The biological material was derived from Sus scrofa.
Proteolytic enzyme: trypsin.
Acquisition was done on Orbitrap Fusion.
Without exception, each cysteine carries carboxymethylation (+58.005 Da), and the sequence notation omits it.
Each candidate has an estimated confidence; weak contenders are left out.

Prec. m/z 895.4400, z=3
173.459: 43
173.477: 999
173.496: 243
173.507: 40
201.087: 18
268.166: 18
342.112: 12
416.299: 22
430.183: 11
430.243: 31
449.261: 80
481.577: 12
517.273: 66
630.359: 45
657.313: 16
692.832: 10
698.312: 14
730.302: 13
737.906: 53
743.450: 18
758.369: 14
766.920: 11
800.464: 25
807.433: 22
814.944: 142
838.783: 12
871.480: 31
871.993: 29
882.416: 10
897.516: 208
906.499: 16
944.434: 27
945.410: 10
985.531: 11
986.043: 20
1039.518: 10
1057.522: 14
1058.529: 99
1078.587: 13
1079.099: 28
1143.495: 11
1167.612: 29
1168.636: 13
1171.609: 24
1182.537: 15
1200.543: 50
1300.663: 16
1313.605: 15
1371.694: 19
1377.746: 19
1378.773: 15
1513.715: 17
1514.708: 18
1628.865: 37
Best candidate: ELDLGSN[+0.9840]GLGDAGIAELCPGLLSPASR (leaning)
Labelled peaks: 268.166 = int PGL | 430.243 = y4+ | 449.261 = y9++ | 517.273 = y5+ | 630.359 = y6+ | 743.450 = y7+ | 800.464 = y8+ | 882.416 = b9-H2O+ | 897.516 = y9+ | 1058.529 = y10+ | 1143.495 = b12+ | 1171.609 = y11+ | 1182.537 = b13-H2O+ | 1200.543 = b13+ | 1300.663 = y12+ | 1313.605 = b14+ | 1371.694 = y13+ | 1513.715 = b16+ | 1514.708 = b16+ iso1